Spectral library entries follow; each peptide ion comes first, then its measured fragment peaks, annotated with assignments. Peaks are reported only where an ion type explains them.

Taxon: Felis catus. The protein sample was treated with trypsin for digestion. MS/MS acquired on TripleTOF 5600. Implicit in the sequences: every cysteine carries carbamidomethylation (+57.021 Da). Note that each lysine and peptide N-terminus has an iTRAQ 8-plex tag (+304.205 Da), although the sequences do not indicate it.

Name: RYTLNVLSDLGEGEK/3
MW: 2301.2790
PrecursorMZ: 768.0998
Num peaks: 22
201.123 35 internal-LS
305.213 67 cleaved tag
451.316 227 y1
461.312 46 b1
580.358 53 y2
637.380 239 y3
708.389 40 b3-17
766.416 55 y4
823.443 198 y5
838.500 68 b4
924.554 71 a5
935.530 72 b5-17
936.549 41 y6
952.550 999 b5
1023.628 270 a6
1051.539 41 y7
1051.621 471 b6
1138.598 62 y8
1164.706 123 b7
1251.731 46 b8
1348.756 110 b9-18
1366.766 321 b9
Match confidence: confident

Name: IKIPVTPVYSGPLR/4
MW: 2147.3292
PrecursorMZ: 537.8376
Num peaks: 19
136.077 446 immonium Y
158.095 82 y1-17
175.120 261 y1
280.164 214 internal-PVT-18
298.177 171 internal-PVT
368.226 128 y3-17
418.293 512 b1
425.254 92 y4-17
442.276 285 y4
529.309 716 y5
675.347 111 y6-17
692.379 658 y6
791.447 151 y7
850.589 999 b2
888.504 438 y8
935.679 147 a3
963.674 824 b3
1159.806 126 b5
1242.827 86 b6-18
Match confidence: confident